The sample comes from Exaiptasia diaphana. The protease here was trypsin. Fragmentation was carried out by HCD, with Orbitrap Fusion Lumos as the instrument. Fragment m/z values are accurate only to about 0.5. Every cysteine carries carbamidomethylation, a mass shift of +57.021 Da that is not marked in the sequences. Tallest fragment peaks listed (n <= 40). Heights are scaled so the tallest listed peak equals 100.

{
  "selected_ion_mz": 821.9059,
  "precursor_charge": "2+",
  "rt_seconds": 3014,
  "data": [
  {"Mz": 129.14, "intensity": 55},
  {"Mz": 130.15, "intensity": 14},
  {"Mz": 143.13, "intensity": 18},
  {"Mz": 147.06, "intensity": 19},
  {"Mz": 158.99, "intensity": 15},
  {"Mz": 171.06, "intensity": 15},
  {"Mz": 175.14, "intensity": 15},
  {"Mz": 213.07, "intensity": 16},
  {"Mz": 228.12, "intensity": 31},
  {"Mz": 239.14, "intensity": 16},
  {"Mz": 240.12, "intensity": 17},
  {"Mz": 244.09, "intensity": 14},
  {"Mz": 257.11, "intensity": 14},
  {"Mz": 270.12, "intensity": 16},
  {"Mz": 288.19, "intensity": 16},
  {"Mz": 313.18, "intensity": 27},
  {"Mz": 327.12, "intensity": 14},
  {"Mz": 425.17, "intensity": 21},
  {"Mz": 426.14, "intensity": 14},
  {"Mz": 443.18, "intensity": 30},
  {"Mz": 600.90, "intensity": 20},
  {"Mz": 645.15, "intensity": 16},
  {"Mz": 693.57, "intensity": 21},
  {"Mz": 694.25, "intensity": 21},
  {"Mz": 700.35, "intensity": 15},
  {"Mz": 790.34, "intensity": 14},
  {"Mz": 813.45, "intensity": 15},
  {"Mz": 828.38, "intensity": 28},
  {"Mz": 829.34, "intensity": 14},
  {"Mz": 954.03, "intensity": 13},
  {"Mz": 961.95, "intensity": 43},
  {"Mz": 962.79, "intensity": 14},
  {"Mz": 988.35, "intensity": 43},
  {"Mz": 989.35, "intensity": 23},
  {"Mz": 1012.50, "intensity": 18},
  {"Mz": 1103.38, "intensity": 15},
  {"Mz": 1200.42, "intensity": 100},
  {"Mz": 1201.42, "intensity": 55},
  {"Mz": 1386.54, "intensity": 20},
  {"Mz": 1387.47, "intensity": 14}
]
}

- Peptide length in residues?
  A total of 13 residues.

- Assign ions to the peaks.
  y1 at 175.14; y2 at 288.19; y7 at 828.38; y8 at 988.35; y9 at 1103.38; y10 at 1200.42; y10++ at 600.90; y11 at 1386.54; y11++ at 694.25; b2 at 257.11; b3 at 443.18; y2-H2O at 270.12; b2-H2O at 239.14; b2-NH3 at 240.12; b3-H2O at 425.17; imm. W at 158.99; y7 13C at 829.34; y8 13C at 989.35; y10 13C at 1201.42; y11 13C at 1387.47

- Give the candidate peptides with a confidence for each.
  KQWPDCPSINEIR [99%]

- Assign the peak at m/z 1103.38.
  The peak at m/z 1103.38 is the ion y9, which here means the last 9 residues (DCPSINEIR), charge 1+.

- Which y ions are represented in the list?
  y1, y2, y7, y8, y9, y10 and y11.